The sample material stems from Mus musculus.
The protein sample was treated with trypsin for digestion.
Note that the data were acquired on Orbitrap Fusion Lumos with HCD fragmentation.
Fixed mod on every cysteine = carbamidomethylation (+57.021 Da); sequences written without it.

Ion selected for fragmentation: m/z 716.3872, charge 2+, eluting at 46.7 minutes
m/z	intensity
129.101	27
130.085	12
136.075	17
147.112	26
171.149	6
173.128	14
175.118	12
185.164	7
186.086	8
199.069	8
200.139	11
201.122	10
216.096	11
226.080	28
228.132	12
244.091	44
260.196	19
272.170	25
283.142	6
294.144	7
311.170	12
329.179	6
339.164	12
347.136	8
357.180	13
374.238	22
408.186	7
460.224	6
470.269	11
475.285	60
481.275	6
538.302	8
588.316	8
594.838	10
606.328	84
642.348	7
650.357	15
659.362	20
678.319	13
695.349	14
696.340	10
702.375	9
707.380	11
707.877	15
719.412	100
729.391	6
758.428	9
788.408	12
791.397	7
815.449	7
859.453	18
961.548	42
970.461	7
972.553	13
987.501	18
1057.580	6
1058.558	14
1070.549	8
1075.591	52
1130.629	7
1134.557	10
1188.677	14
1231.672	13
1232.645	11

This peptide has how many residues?
Number of residues: 11.

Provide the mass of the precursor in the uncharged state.
The m/z less the proton mass (1.00728), all multiplied by 2, is 1430.760 Da.

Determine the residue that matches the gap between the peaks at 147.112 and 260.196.
Between the peaks lies a gap of 113.084, matching leucine or isoleucine (L/I), for which the residue mass is 113.084.

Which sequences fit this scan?
ENLNK[GG]LMTNLK, probability 0.99

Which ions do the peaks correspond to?
129.10 y1-H2O; 130.09 y1-NH3; 147.11 y1; 200.14 internal NL-CO; 216.10 a2; 226.08 b2-H2O; 228.13 internal NL; 244.09 b2; 260.20 y2; 329.18 a3; 339.16 b3-H2O; 347.14 internal MTN; 357.18 b3; 374.24 y3; 460.22 internal LMTN; 470.27 internal LNK[GG]; 475.29 y4; 481.28 y7++; 538.30 y8++; 588.32 y5-H2O; 594.84 y9++; 606.33 y5; 695.35 b5-H2O; 696.34 b5-NH3; 702.38 y6-NH3; 707.38 precursor-H2O++; 707.88 precursor-NH3++; 719.41 y6; 961.55 y7; 1057.58 y8-H2O; 1058.56 y8-NH3; 1075.59 y8; 1188.68 y9

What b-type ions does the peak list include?
b2 and b3.

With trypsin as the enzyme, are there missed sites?
None present.